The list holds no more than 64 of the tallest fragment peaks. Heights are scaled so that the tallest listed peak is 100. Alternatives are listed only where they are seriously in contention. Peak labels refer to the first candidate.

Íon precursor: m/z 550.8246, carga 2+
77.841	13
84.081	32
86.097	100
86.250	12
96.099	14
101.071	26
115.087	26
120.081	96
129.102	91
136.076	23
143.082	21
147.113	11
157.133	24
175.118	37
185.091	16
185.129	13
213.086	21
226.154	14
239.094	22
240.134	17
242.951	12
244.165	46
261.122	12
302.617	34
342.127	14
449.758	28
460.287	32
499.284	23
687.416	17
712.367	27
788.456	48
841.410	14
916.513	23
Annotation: y1+ +R (175.12), y4+ +TLA (460.29), y6+ +NI (687.42), y7+ +T (788.46), y8+ +Q (916.51), b2+ +IA (185.13), y8-H2O++ (449.76), a2+ (157.13), immonium L/I (86.10), immonium Q (101.07)
Peptide: IAQTNITLAR
Estimated confidence: 0.99
Mods: none
Chemical formula: C47H85N15O15
Intensity explained: 36%
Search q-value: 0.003
Protein's organism: Aspergillus brasiliensis
Residues the ladder does not order: I1-A2, N5-I6, T7-A9

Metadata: The biological material was derived from Aspergillus brasiliensis CBS 101740. Experimental condition: strain: CBS 101740; material: conidia; treatment: pulsed light; dose: 1.24 J/cm2. For digestion, trypsin was used. The peptides were measured on Q Exactive HF.